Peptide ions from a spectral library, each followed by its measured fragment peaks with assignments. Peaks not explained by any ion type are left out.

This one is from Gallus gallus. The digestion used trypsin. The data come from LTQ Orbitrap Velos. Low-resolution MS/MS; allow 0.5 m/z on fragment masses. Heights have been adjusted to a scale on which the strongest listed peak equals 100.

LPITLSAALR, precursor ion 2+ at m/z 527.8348
175.0 3 y1
183.0 12 a2
211.0 15 b2
271.2 2 y2-NH3
288.2 2 y2
324.1 7 b3
359.2 7 y3
397.3 4 a4
407.2 9 b4-H2O
408.2 2 b4-H2O 13C
425.2 11 b4
426.2 2 b4 13C
430.3 14 y4
431.2 3 y4 13C
462.5 22 y9-H2O++
471.5 100 y9++
499.3 5 y5-H2O
538.4 4 b5
625.5 2 b6
630.4 31 y6
713.3 2 y7-H2O
731.5 66 y7
732.5 21 y7 13C
844.6 29 y8
845.6 12 y8 13C
941.6 6 y9
Est. probability: 99%

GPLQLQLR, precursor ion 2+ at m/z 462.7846
154.9 21 b2
175.0 14 y1
240.1 9 a3
268.1 24 b3
288.1 28 y2
368.2 9 a4
379.2 19 b4-NH3
386.0 14 y6++
396.2 28 b4
399.2 7 y3-NH3
416.2 71 y3
417.3 15 y3 13C
434.2 31 y7++
492.3 13 b5-NH3
512.3 8 y4-NH3
529.3 100 y4
530.4 21 y4 13C
620.3 10 b6-NH3
637.5 15 b6
657.4 61 y5
658.4 27 y5 13C
750.6 7 b7
770.5 24 y6
771.5 9 y6 13C
Est. probability: 99%

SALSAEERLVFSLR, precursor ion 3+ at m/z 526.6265
159.1 2 b2
175.2 3 y1
272.2 3 b3
359.3 2 b4
375.2 3 y3
422.8 7 b8++
468.1 9 y12-H2O+++
470.3 2 b9-H2O++
474.0 28 y12+++
479.3 7 b9++
574.9 13 y9++
610.4 24 y10++
621.4 6 y5
622.4 1 y5 13C
654.1 90 y11++
701.5 5 y12-H2O++
710.7 100 y12++
746.2 2 y13++
844.6 3 b8
957.7 4 b9
958.6 2 b9 13C
Est. probability: 99%